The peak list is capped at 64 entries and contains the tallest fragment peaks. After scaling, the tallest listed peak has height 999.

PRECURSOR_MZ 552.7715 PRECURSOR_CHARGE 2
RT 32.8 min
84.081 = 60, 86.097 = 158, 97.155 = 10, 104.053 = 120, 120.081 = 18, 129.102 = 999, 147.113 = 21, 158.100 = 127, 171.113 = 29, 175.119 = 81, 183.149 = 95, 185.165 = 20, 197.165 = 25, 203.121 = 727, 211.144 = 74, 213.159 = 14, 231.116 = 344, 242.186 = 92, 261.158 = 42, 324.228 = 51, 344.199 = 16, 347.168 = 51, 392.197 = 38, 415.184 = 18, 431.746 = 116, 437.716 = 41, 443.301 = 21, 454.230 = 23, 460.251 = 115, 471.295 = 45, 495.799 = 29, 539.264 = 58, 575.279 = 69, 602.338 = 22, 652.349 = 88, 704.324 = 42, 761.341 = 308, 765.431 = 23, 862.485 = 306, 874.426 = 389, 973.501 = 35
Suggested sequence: MVLGEDIGDR, probability 99%
Modified residues: none
Chemical formula: C45H77N13O17S
Precursor error: +0.3 ppm
Explained intensity: 52%
Backbone bonds with an ion: 8 of 9
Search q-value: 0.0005
Taxon: Psylliodes chrysocephalus
Measured neutral mass: 1103.528 Da
Residues the ladder does not order: G8-D9
Fragment matches: 86.10 [imm(L/I)] | 104.05 [imm(M)] | 171.11 [int. LG] | 175.12 [y1] | 185.17 [int. VL-CO] | 203.12 [a2] | 213.16 [int. VL] | 231.12 [b2] | 344.20 [b3] | 347.17 [y3] | 415.18 [int. LGED] | 437.72 [y8 2+] | 460.25 [y4] | 575.28 [y5] | 704.32 [y6] | 761.34 [y7] | 874.43 [y8] | 973.50 [y9]

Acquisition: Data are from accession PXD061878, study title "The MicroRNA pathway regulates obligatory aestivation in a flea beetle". The sample was taken from Psylliodes chrysocephalus. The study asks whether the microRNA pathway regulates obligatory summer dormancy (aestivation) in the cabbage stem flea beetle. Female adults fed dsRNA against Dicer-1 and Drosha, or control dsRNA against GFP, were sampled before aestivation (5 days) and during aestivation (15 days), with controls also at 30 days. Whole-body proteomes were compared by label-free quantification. The peptides come from proteins digested with trypsin. Instrument and fragmentation method: Q Exactive, HCD.